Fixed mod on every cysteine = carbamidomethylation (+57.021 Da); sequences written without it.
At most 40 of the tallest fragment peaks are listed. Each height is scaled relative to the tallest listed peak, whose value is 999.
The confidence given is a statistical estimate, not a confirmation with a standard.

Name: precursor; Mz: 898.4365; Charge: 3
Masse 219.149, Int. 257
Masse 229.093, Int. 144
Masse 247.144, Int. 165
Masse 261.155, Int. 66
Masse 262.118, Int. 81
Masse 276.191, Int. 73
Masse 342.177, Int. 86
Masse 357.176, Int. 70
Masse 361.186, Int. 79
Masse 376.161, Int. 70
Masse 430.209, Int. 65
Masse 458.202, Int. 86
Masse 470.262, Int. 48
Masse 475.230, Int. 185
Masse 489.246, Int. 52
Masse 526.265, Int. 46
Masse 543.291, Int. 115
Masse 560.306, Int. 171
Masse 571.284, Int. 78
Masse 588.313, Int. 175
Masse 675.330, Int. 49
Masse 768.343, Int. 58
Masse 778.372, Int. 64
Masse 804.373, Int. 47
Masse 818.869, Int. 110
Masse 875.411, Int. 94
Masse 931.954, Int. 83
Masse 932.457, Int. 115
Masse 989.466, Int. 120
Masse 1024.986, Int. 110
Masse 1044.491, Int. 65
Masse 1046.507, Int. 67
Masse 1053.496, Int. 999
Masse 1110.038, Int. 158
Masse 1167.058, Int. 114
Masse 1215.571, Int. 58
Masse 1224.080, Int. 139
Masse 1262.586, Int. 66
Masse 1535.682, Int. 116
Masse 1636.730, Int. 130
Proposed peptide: VFNNIGADLLTGSESENKEDGLQ[+0.9840]NK (90%); VFNNIGADLLTGSESENKEDGLQN[+0.9840]K (10%)
Formula: C113H181N31O45
Calculated monoisotopic mass: 2692.2828 Da
Error: +1.8 ppm
Bond coverage: 16 of 24
From protein: SCY1-like protein 2 (SCYL2, Q6P3W7)
Residues: 648-672
Protein's organism: Homo sapiens
Annotation for the leading candidate: {"261.155": "y2", "560.306": "y5", "675.330": "y6", "804.373": "y7", "1046.507": "y9", "1262.586": "y11", "1535.682": "y14", "768.343": "y14++", "1636.730": "y15", "818.869": "y15++", "875.411": "y16++", "931.954": "y17++", "989.466": "y18++", "1024.986": "y19++", "1053.496": "y20++", "1110.038": "y21++", "1167.058": "y22++", "778.372": "y22+++", "1224.080": "y23++", "247.144": "b2", "361.186": "b3", "475.230": "b4", "588.313": "b5", "1044.491": "y20-H2O++", "1215.571": "y23-NH3++", "458.202": "b4-NH3", "571.284": "b5-NH3", "219.149": "a2", "229.093": "int. NN", "262.118": "int. FN", "342.177": "int. NNI", "357.176": "int. LQ[+0.9840]N", "376.161": "int. FNN", "489.246": "int. FNNI", "932.457": "y17++ isotope"}

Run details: The sample was obtained from Homo sapiens. Enzyme: trypsin. The technique used to fragment the peptides was HCD.